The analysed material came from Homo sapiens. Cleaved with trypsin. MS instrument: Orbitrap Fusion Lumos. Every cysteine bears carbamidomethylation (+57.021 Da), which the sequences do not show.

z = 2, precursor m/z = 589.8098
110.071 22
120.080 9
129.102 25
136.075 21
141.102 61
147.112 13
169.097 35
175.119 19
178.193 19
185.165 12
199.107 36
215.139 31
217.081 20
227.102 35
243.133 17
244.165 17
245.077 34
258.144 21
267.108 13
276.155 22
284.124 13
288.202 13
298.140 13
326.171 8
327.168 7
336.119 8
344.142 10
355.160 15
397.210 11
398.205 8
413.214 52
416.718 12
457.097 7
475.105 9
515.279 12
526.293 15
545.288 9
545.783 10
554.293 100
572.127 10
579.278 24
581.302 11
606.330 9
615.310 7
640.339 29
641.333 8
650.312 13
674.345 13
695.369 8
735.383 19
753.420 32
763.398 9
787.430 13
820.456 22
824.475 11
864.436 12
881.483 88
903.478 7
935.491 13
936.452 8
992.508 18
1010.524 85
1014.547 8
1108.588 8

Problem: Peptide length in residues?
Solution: The peptide has 11 residues.

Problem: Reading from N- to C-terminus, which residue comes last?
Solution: Lysine, written K.

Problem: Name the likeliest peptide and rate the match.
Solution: APEGALNIHEK (very strong, 99%)

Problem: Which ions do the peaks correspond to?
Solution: immonium H = 110.071 | y1-H2O = 129.102 | a2 = 141.102 | y1 = 147.112 | b2 = 169.097 | internal-PE-CO = 199.107 | internal-PE = 227.102 | y2-H2O = 258.144 | internal-HE = 267.108 | y2 = 276.155 | internal-PEG = 284.124 | b3 = 298.140 | a4 = 327.168 | b4 = 355.160 | y3 = 413.214 | y4 = 526.293 | y10-H2O++ = 545.288 | y10-NH3++ = 545.783 | y10++ = 554.293 | precursor-NH3++ = 581.302 | y5 = 640.339 | y6 = 753.420 | y8 = 881.483 | b9 = 903.478 | y9-H2O = 992.508 | y9 = 1010.524

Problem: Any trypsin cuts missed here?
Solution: None present.

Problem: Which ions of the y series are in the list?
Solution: y1, y2, y3, y4, y5, y6, y8, y9 and y10.

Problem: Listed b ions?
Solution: b2, b3, b4 and b9.

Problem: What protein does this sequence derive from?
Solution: Phosphatidylinositol transfer protein alpha isoform (PITPNA, Q00169), residues 76 to 86.